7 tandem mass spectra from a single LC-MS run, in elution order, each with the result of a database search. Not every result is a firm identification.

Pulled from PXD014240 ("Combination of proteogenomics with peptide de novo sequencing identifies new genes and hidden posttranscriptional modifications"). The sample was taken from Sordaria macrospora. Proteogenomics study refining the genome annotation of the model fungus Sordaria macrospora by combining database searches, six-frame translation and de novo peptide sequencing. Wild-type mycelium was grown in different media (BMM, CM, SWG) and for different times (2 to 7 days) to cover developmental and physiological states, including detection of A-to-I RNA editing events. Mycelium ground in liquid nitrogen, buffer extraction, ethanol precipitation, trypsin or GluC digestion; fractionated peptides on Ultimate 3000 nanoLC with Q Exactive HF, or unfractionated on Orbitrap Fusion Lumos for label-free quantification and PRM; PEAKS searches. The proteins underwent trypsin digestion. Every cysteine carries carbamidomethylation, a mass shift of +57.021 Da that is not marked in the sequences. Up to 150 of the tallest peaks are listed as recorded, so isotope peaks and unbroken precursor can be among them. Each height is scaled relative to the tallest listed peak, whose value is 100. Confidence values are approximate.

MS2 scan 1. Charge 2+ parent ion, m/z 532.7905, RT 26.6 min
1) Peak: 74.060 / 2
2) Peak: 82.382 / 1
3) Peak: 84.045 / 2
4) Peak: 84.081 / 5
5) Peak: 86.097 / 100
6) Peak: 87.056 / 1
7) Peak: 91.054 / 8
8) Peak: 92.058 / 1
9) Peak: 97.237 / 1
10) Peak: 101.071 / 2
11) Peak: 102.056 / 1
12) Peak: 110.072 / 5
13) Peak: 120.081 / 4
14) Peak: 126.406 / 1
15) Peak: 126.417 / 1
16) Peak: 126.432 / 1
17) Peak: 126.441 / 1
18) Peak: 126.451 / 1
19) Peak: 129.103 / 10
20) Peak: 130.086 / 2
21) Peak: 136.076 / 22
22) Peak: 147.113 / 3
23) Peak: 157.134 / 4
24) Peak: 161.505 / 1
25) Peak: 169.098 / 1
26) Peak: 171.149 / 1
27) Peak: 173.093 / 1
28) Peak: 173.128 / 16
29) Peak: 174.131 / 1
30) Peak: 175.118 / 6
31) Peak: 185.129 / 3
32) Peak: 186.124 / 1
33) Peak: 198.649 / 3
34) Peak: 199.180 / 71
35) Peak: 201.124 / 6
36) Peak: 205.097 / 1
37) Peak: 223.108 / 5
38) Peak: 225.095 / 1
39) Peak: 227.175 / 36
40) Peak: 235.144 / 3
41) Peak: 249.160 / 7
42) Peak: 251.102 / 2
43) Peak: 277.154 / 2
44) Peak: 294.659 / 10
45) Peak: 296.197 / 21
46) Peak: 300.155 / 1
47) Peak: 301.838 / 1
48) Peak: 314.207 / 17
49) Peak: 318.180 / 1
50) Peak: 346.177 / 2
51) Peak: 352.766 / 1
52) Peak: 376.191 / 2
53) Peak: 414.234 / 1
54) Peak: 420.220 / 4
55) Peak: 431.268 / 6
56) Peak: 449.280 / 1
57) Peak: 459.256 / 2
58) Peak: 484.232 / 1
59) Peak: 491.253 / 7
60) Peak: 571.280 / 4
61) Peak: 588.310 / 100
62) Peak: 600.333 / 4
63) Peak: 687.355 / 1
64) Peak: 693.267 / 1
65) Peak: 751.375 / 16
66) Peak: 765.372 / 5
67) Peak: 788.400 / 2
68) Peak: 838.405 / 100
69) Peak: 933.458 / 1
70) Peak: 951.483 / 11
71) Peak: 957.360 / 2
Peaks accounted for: no assignments
Best hit: none found

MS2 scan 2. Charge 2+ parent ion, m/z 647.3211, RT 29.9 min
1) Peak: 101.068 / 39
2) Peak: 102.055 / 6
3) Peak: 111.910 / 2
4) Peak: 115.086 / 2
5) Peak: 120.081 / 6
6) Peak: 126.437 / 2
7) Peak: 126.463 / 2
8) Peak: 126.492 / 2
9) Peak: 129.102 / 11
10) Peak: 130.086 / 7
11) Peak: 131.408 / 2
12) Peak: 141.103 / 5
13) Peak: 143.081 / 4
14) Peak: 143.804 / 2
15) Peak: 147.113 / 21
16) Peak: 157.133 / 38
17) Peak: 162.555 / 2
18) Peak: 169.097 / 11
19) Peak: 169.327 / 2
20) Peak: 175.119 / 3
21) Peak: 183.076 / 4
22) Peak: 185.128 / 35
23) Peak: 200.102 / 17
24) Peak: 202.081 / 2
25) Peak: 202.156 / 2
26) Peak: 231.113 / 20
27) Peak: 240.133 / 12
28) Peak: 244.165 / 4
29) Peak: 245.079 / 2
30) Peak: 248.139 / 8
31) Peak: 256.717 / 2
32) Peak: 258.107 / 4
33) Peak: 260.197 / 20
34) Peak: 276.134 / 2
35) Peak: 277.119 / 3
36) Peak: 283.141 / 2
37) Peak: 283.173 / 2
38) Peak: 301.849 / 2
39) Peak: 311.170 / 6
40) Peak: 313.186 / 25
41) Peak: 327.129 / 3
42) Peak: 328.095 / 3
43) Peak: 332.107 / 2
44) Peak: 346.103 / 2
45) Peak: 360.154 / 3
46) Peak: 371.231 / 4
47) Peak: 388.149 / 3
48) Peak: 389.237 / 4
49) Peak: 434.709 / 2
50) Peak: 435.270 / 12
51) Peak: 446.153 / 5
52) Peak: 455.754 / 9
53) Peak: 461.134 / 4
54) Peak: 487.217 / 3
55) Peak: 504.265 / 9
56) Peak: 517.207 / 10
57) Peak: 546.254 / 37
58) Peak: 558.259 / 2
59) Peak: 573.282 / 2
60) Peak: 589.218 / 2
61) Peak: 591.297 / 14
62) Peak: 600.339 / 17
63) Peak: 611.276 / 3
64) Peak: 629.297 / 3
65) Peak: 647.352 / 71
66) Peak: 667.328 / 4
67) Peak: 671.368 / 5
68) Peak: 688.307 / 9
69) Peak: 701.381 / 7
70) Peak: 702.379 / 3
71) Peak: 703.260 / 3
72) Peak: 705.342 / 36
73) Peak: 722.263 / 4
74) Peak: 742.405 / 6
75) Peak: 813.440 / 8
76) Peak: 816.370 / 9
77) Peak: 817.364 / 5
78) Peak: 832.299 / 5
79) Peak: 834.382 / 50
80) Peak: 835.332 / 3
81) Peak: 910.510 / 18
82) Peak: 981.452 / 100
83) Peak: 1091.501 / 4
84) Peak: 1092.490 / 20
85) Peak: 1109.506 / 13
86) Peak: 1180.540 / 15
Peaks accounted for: no assignments
Best hit: unknown

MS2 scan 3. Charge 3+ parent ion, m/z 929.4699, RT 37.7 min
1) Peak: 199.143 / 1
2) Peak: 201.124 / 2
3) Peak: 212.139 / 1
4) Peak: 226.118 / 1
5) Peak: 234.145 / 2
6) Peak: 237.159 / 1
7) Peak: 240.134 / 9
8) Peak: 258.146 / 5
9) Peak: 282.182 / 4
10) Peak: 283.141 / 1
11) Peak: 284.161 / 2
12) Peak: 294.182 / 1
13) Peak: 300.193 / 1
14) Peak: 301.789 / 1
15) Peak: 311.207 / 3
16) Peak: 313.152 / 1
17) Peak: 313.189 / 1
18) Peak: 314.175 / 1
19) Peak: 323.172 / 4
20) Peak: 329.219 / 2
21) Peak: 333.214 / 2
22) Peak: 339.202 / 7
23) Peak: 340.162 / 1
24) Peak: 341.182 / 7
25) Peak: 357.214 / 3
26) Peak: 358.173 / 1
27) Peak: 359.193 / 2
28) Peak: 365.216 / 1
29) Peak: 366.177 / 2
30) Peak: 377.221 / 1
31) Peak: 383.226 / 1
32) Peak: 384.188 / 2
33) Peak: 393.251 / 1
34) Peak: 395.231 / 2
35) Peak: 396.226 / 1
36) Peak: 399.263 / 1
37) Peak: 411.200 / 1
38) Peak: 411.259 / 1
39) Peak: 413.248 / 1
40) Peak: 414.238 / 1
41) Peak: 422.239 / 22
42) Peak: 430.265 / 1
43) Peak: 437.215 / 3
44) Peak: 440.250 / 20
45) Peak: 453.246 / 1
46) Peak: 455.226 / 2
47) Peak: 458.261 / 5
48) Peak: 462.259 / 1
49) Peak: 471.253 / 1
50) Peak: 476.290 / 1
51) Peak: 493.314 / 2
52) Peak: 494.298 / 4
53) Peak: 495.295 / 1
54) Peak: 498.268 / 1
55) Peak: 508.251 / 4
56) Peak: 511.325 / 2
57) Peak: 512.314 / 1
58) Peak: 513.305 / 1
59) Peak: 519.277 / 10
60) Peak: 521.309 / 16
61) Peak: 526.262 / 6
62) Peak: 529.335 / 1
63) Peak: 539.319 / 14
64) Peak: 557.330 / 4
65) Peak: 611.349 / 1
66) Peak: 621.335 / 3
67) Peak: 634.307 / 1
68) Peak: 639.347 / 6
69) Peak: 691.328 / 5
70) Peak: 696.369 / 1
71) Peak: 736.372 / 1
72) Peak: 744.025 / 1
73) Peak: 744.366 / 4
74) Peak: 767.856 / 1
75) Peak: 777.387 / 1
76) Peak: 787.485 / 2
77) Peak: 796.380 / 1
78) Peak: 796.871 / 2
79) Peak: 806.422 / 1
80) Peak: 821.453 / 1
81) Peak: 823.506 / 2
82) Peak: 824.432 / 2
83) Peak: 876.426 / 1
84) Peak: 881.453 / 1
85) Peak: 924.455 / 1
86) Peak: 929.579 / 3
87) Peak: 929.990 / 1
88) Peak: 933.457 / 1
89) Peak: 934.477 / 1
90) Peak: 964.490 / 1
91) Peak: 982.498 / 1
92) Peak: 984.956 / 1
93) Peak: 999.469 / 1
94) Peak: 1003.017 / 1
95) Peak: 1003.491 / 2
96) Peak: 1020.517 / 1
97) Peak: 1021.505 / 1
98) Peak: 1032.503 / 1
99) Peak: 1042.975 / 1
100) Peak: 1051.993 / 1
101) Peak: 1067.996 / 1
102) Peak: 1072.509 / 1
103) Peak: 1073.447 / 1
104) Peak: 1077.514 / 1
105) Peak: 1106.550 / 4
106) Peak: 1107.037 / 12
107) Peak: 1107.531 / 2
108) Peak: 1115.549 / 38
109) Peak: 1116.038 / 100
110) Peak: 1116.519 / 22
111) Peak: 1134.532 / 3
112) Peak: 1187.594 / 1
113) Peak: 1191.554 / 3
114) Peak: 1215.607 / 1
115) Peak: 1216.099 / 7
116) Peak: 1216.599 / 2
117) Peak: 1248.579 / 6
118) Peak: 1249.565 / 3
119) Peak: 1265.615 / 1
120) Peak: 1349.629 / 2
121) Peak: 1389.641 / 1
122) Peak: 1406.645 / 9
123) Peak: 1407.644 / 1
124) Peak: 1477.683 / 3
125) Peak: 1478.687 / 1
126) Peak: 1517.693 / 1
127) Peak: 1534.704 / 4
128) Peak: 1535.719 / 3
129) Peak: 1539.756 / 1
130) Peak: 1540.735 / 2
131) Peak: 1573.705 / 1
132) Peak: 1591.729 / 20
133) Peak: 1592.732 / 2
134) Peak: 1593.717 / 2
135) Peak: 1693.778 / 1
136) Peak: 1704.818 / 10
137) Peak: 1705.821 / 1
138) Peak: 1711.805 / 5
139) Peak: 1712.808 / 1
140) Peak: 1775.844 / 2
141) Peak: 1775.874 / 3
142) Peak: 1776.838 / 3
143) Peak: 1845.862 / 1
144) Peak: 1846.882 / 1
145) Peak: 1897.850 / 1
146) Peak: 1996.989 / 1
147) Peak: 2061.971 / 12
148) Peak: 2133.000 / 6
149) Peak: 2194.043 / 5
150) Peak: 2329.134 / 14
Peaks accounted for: no assignments
Best hit: none found

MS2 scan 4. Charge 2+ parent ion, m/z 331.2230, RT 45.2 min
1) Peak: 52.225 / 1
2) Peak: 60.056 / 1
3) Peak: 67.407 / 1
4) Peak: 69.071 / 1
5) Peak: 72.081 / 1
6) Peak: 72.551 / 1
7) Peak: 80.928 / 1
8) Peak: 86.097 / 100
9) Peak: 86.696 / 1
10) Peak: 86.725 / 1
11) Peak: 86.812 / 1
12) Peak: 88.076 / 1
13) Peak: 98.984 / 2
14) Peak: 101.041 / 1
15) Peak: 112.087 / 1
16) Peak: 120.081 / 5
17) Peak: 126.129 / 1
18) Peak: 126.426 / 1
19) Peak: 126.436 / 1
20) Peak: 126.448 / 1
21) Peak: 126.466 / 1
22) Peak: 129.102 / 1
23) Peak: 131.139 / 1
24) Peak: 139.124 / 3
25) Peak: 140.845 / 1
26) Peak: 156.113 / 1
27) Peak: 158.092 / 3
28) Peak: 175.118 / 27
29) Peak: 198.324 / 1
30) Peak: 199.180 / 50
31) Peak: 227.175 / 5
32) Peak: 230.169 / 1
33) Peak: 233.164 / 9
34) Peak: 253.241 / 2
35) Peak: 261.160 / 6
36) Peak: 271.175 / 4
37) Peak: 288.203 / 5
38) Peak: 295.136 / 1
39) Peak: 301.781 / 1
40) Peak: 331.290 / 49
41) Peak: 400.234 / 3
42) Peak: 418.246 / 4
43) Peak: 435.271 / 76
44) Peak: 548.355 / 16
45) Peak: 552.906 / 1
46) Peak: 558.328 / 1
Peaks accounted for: no assignments
Best hit: no confident match

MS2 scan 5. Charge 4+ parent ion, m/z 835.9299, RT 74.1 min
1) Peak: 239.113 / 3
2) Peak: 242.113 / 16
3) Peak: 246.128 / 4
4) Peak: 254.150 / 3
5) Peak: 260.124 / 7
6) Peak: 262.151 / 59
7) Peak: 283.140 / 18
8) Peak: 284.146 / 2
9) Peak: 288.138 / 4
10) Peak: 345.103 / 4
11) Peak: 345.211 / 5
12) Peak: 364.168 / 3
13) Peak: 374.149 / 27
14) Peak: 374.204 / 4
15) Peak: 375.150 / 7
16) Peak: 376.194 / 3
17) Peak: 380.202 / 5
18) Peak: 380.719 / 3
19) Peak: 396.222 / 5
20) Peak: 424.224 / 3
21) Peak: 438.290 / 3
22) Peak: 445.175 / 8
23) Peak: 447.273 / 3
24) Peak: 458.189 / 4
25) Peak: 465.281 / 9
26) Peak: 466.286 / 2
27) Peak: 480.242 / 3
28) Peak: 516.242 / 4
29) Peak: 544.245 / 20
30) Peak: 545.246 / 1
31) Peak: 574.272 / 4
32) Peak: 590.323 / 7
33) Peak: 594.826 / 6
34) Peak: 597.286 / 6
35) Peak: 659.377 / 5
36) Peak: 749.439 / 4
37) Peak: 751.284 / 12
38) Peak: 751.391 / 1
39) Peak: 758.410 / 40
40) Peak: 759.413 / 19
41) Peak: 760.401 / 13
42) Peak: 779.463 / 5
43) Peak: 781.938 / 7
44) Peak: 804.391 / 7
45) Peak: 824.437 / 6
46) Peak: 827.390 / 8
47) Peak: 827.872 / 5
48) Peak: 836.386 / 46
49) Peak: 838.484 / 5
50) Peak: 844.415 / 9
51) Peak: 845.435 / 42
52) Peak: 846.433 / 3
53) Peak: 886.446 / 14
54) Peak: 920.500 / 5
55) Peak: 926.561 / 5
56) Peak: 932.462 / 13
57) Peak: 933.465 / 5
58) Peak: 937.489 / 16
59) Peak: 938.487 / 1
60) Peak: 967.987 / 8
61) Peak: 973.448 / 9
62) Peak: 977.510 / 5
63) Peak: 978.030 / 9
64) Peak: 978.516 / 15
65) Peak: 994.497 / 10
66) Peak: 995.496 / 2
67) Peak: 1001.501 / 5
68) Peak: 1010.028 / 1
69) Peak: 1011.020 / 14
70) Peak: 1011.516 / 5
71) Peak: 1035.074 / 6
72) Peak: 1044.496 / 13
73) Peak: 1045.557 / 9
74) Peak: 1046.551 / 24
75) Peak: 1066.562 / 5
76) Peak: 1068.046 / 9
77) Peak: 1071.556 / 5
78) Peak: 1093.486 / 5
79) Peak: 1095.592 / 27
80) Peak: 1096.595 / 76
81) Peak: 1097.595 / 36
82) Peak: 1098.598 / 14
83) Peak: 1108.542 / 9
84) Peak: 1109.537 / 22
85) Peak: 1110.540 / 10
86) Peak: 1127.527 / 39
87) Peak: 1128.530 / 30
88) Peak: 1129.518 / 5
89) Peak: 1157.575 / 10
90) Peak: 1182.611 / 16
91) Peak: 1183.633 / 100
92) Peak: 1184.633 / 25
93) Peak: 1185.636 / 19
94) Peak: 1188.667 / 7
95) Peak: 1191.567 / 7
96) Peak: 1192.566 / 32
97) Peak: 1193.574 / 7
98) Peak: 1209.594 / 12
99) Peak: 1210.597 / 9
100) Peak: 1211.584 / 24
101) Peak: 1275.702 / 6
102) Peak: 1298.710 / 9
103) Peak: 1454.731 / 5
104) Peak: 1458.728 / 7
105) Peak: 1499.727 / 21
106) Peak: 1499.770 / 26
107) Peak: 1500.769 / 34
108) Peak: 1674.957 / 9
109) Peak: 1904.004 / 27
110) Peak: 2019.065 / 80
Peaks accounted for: no assignments
Best hit: no peptide assigned

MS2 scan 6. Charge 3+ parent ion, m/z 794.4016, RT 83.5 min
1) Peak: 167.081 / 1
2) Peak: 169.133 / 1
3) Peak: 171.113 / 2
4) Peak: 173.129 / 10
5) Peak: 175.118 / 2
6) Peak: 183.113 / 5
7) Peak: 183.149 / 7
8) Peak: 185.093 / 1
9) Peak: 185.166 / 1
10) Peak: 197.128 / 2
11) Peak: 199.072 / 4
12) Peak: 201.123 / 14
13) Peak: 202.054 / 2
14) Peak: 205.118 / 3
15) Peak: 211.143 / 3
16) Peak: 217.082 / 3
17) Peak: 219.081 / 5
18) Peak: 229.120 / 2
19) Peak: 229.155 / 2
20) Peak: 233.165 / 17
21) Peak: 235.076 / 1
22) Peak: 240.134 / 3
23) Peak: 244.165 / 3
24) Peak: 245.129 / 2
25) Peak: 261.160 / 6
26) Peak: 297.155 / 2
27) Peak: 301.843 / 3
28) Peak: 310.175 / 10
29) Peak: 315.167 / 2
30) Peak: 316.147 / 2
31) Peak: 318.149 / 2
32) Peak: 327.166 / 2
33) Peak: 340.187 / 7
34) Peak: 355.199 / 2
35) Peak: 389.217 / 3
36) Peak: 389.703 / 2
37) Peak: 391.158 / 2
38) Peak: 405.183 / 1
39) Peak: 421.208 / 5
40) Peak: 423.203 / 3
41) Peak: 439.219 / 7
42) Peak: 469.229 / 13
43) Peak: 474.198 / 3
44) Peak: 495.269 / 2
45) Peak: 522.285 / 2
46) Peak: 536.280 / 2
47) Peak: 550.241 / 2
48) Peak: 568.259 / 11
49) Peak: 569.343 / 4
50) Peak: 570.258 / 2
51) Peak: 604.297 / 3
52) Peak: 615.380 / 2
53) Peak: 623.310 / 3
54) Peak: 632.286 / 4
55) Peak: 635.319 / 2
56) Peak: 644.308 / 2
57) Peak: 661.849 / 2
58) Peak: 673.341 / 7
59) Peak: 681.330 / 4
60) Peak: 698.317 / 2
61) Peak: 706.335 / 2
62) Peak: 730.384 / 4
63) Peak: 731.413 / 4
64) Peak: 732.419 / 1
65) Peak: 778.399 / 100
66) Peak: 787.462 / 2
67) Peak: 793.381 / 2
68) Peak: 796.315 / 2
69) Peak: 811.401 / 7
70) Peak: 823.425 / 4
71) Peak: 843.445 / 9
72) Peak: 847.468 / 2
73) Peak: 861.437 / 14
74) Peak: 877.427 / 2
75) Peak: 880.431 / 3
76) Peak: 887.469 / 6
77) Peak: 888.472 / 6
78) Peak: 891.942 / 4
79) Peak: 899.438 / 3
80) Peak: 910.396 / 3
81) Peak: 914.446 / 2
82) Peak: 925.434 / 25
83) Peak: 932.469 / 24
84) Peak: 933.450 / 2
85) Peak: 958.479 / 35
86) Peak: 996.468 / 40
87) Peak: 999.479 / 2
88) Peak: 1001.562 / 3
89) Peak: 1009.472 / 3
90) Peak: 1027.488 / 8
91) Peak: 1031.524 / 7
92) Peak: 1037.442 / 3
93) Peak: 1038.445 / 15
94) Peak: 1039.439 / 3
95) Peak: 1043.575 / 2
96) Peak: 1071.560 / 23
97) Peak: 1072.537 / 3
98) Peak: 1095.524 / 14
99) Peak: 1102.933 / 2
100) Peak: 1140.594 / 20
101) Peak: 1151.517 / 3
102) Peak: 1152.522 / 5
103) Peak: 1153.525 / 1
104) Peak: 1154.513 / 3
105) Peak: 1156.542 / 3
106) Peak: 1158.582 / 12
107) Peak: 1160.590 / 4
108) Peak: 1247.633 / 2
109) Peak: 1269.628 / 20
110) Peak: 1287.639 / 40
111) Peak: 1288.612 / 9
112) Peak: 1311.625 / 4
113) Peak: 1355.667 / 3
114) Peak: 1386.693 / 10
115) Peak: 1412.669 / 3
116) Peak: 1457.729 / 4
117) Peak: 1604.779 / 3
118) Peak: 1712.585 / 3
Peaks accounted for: no assignments
Best hit: no peptide assigned

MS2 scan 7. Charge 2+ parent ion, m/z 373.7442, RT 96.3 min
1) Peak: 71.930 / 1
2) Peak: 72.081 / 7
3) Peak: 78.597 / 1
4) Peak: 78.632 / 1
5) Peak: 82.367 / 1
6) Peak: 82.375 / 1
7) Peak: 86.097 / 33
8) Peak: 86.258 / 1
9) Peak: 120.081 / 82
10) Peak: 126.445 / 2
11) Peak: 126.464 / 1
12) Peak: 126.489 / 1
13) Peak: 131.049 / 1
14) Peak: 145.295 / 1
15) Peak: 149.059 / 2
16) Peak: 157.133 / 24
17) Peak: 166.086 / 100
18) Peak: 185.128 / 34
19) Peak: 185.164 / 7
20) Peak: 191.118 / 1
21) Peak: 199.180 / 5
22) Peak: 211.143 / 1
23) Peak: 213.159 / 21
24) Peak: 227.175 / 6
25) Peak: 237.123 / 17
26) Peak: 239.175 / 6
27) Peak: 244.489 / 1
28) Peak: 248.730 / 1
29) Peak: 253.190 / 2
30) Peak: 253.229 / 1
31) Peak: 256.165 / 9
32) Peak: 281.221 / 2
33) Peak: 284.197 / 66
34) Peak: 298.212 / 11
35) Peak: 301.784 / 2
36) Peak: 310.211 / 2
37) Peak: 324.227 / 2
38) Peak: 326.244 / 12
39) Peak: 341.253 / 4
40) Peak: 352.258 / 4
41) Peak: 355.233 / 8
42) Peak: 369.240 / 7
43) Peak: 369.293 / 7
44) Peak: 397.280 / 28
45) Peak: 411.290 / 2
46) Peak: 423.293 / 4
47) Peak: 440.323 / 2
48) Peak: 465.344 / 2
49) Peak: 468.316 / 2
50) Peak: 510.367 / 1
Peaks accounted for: no assignments
Best hit: none found